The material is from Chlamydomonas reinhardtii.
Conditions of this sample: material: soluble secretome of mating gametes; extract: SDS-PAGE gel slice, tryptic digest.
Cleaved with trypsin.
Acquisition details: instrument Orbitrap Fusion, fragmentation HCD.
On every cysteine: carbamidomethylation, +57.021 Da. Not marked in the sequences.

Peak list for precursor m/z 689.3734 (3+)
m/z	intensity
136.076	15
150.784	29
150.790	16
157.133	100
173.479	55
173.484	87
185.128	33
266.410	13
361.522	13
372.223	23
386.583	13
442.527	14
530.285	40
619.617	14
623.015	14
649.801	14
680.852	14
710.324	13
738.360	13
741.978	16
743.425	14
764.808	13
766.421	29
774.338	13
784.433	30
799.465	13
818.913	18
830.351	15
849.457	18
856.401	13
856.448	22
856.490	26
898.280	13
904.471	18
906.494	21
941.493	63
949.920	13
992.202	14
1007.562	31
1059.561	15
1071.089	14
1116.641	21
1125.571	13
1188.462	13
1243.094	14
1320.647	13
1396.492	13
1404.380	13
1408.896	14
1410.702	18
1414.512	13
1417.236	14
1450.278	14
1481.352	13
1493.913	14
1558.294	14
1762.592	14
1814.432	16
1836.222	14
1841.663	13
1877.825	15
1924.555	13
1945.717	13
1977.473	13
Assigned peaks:
  157.133 a2+
  941.493 y19++
  185.128 b2+
  784.433 y16++
  856.490 y10+
  1116.641 y12+
  904.471 y18-NH3++
  799.465 y9+
Peptide: ALGQESNIHFIGPVGTGAAVK
Confidence: 90%
Next best: none
Calculated monoisotopic mass: 2065.0956 Da | Error: +1.3 ppm | Intensity explained: 23% | Order taken from the database: A1-L2, G3-E5, S6-H9, F10-I11, P13-K21